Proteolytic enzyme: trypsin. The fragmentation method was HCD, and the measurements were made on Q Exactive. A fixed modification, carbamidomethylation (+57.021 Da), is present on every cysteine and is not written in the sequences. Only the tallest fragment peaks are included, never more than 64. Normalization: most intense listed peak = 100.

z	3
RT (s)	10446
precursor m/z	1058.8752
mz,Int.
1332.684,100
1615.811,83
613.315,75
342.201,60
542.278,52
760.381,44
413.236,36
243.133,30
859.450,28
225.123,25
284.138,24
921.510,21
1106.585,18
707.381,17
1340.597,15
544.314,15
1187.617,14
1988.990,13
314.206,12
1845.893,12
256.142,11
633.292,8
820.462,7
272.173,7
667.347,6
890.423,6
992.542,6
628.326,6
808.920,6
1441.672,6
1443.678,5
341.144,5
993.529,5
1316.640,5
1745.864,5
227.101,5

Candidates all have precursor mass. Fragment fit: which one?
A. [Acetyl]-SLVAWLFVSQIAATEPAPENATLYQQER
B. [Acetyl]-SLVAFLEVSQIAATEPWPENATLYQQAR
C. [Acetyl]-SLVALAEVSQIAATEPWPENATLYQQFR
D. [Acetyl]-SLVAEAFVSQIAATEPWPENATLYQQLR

Option: D; peptide: [Acetyl]-SLVAEAFVSQIAATEPWPENATLYQQLR.

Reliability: 99%
Ion assignments: 1332.68 [y11+], 1615.81 [y13+], 613.32 [b6+], 342.20 [b3+], 542.28 [b5+], 760.38 [b7+], 413.24 [b4+], 243.13 [b2+], 859.45 [b8+], 225.12 [b2-H2O+], 284.14 [internal-PW], 921.51 [y7+], 1106.59 [y9+], 707.38 [y5+], 544.31 [y4+], 1187.62 [b11+], 314.21 [a3+], 1845.89 [y15+], 256.14 [internal-PW-CO], 820.46 [y6+], 992.54 [y8+], 341.14 [internal-PEN], 227.10 [internal-EP]